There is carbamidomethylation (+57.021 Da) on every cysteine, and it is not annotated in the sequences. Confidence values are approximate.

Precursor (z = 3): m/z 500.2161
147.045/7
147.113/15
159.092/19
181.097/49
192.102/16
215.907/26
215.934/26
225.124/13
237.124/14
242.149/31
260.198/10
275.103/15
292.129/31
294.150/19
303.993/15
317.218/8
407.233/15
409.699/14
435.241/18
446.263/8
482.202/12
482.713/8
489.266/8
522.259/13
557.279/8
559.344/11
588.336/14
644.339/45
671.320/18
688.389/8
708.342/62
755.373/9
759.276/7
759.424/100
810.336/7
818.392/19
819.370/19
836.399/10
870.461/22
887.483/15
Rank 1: YTDDWFNSHGTR
Reliability: 90%
Alternative assignments: none found
Chemical formula: C66H87N19O22; Calculated mass: 1497.6273 Da; Precursor error: -0.6 ppm; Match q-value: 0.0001; Species: Bos taurus; Observed mass: 1497.626 Da; Residues whose order the peaks leave open: Y1-W5, S8-R12
Peaks accounted for: {"immonium W": 159.09, "y7": 818.39, "y6": 671.32, "a2": 237.12, "y7++": 409.70, "y5": 557.28}
Another precursor seems to contribute: LQAEIEGLK, 2+, precursor 500.79. Ions: y1 147.11, b2 242.15, y2 260.20, y3 317.22, y4 446.26, y5 559.34, y6 688.39, y7 759.42, y8 887.48

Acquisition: Derived from Bos taurus. Tissue homogenised with beads, protein extracted and digested with the PreOmics iST kit; peptides in 3% acetonitrile/0.1% formic acid analysed by label-free nanoLC-MS/MS on an M-Class UPLC coupled to a Q Exactive HF-X; MaxQuant/Andromeda search. Sample conditions: material: hypothalamic arcuate nucleus. The proteins had been digested by trypsin. Fragmentation method: HCD.